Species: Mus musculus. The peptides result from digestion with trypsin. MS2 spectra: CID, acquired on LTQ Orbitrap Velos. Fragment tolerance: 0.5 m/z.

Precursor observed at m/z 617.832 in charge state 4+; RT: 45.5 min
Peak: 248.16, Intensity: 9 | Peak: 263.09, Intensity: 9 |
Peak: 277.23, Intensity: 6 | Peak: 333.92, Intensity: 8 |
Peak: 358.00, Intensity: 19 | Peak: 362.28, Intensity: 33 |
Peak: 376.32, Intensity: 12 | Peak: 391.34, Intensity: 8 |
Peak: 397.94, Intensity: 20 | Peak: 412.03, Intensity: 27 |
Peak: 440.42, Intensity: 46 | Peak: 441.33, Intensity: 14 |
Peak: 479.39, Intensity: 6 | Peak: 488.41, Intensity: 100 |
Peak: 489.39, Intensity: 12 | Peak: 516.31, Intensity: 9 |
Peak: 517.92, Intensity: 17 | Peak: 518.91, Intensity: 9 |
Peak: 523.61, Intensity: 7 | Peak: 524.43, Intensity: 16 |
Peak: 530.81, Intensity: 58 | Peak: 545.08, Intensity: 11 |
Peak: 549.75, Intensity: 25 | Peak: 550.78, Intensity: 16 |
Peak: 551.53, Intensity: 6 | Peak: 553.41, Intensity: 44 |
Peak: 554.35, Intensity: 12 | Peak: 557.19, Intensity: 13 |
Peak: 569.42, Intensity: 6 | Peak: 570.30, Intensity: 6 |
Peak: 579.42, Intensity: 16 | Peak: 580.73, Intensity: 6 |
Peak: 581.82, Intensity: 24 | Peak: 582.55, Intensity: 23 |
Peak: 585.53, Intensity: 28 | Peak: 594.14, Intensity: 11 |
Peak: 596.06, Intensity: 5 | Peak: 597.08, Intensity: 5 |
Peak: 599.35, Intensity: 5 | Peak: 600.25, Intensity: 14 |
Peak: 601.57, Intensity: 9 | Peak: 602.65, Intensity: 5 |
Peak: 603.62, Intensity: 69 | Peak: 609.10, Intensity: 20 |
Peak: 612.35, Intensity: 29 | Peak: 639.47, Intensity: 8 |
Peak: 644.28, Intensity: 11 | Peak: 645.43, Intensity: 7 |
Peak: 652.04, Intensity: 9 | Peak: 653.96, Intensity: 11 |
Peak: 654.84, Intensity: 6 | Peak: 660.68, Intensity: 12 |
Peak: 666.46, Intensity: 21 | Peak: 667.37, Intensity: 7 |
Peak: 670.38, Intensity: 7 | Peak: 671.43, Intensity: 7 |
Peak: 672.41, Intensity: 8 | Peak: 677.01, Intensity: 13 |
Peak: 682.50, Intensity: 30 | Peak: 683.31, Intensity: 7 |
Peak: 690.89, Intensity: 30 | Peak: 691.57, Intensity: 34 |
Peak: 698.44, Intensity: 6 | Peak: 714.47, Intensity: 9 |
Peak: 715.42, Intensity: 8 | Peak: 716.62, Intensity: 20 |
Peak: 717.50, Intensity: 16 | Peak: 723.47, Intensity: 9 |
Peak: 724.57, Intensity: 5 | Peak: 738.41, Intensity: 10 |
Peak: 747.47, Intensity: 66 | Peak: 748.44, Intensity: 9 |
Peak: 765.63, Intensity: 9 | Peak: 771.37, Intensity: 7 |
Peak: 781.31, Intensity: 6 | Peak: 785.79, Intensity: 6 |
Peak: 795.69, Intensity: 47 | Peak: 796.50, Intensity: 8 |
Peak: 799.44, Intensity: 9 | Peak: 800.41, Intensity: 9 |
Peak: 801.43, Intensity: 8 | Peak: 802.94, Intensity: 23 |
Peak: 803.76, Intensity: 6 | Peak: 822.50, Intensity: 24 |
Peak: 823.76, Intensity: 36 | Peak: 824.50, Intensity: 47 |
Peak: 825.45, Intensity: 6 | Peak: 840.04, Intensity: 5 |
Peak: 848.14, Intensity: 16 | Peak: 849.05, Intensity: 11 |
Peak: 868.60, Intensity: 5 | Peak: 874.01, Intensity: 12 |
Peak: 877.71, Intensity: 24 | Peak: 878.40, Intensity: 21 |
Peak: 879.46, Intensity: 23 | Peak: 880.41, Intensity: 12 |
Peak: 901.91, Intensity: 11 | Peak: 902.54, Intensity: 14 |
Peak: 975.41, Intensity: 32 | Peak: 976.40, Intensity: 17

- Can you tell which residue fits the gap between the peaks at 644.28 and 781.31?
  Between the peaks lies a gap of 137.03, matching histidine (H), for which the residue mass is 137.06.

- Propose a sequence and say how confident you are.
  (tmt)-WHLGVGPEGAFLPPHQGFHR
Confidence in the match: high

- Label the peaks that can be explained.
  488.41 y8++ | 530.81 y14+++ | 795.69 y14++ | 440.42 b6++ | 553.41 b2 or b8++ | 823.76 y15++ | 362.28 b4++ | 975.41 y8 | 682.50 y12++ | 690.89 b11++ | 822.50 b5 | 581.82 b9++ | 879.46 b6 | 666.46 b3 | 878.40 y7 | 976.40 y8 M+1 | 880.41 b6 M+1 | 653.96 y11++ | 644.28 y5 | 901.91 y17++ | 723.47 b4 | 516.31 y4 | 667.37 b3 M+1 | 277.23 b2++ | 781.31 y6 | 724.57 b4 M+1

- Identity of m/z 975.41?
  The signal at m/z 975.41 is annotated y8: the last 8 residues (PPHQGFHR), charge 1+.

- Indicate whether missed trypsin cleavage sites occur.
  None were missed.